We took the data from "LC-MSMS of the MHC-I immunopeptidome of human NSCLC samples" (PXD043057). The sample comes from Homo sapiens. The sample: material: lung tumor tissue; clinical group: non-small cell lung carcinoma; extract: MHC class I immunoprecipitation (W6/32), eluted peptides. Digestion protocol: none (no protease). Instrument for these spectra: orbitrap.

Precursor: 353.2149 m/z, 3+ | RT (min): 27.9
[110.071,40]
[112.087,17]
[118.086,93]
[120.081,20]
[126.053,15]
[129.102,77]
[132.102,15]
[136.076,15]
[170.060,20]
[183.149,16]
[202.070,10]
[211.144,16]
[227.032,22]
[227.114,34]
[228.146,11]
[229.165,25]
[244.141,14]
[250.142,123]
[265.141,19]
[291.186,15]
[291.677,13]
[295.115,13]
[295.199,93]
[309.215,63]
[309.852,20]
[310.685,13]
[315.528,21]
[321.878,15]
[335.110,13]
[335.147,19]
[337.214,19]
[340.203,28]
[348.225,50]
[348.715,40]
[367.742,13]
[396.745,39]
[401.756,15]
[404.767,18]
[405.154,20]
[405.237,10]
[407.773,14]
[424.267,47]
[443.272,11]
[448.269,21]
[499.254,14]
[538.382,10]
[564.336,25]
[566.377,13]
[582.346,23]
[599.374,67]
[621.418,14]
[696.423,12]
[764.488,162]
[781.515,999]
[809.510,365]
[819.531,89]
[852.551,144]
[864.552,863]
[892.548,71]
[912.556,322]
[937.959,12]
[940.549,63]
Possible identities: {"SRAKRPLMV": "99%"}
Mods: none
Elemental formula: C45H84N16O11S
Error: +0.2 ppm
Explained intensity: 48%
Backbone bonds with an ion: 6 of 8
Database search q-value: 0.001
Protein: 2-hydroxyacyl-CoA lyase 2 (ILVBL, A1L0T0)
Organism: Homo sapiens
Annotated peaks: y1 118.09, b2 244.14, b4 443.27, b5 599.37, b6 696.42, b6²⁺ 348.72, b7 809.51, b8 940.55, b2-NH3 227.11, b5-NH3 582.35, b5-H2O²⁺ 291.19, b5-NH3²⁺ 291.68, b6-NH3²⁺ 340.20, b7-NH3²⁺ 396.75, a7 781.52, a8 912.56, R-NH3 immonium 112.09